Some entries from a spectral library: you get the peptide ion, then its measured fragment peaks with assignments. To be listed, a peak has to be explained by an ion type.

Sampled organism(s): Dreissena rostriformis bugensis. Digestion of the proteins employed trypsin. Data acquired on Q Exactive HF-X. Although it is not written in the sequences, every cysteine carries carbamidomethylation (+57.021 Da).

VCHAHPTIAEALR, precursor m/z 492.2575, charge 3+
102.055(109) immonium E
110.072(709) immonium H
175.119(789) y1
260.107(125) b2
359.240(194) y3
369.135(203) int. CHA
393.179(124) b7-H2O^2+
435.755(119) y8^2+
468.201(144) b4
488.282(231) y4
506.190(153) int. CHAH
559.319(806) y5
577.265(229) a5
605.263(159) b5
672.403(563) y6
688.344(150) y12^2+
773.452(410) y7
870.502(999) y8
1007.567(172) y9
Match confidence: high

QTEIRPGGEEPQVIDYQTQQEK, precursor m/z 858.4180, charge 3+
101.071(110) a1
102.056(99) immonium E
129.102(213) y1-H2O
136.076(179) immonium Y
147.112(150) y1
198.124(108) int. PQ-CO
212.103(133) b2-H2O
213.085(104) b2-NH3
226.119(736) int. PQ
230.113(211) b2
325.188(255) int. PQV
341.147(164) b3-H2O
386.205(144) y3-H2O
387.185(166) y3-NH3
404.216(161) y3
470.189(116) int. PGGEE
515.249(142) y4-NH3
532.271(125) y4
540.259(259) b10-H2O^2+
553.298(108) int. PQVID
588.786(186) b11-H2O^2+
597.793(157) b11^2+
610.331(100) b5-H2O
611.317(252) b5-NH3
628.349(176) b5
633.321(553) y5
652.815(494) b12-H2O^2+
661.817(257) b12^2+
702.352(126) b13-H2O^2+
711.356(195) b13^2+
730.350(99) y12-NH3^2+
744.354(131) y6-NH3
761.376(221) y6
816.403(137) b15-H2O^2+
852.413(107) precursor-H2O^3+
924.441(527) y7
951.458(237) b9-NH3
968.474(110) b9
1039.470(999) y8
1051.513(96) y18^2+
1069.533(243) a10
1079.516(224) b10-H2O
1080.499(721) b10-NH3
1097.523(796) b10
1099.535(106) y19-NH3^2+
1152.555(827) y9
1251.627(361) y10
1305.608(218) b12-NH3
1322.629(147) b12
1404.668(99) b13-NH3
1421.693(101) b13
Match confidence: high

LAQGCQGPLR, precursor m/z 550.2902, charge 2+
101.071(291) immonium Q
133.043(69) immonium C(cam)
155.082(54) int. GP
157.133(393) a2
158.093(48) y1-NH3
175.119(324) y1
185.129(207) b2
186.088(59) int. QG
200.103(123) int. AQ
313.187(52) b3
346.118(61) int. QGC
385.257(124) y3
442.279(362) y4
458.227(47) y8^2+
553.311(142) y5-NH3
570.337(341) y5
713.344(45) y6-NH3
730.368(173) y6
770.370(54) y7-NH3
787.387(999) y7
898.419(205) y8-NH3
915.446(402) y8
986.479(203) y9
Match confidence: high

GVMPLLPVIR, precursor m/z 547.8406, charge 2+
104.053(413) immonium M
129.102(197) a2
157.097(100) b2
175.119(105) y1
183.150(235) int. PL-CO
197.128(49) int. PV
211.144(347) int. PL
310.213(34) int. LPV
324.229(109) int. PLL
342.185(40) int. MPL
404.277(148) y7^2+
467.298(95) y4-NH3
484.324(562) y4
597.410(297) y5
710.493(223) y6
807.544(999) y7
938.590(72) y8
Match confidence: high

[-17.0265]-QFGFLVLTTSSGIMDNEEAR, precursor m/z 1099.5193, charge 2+
120.081(500) immonium F
171.112(93) int. GI
175.119(164) y1
203.102(120) int. TT
213.160(114) int. LV
246.155(88) y2
375.200(86) y3
435.202(526) a4
463.198(999) b4
504.241(69) y4
548.288(467) a5
576.280(947) b5
618.282(377) y5
675.350(544) b6
733.299(120) y6
788.430(101) b7
864.337(238) y7
977.425(79) y8
1034.458(273) y9
1060.547(88) b10-NH3
1121.493(255) y10
1208.524(330) y11
1309.582(446) y12
1410.606(437) y13
1523.718(433) y14
1622.744(187) y15
Match confidence: high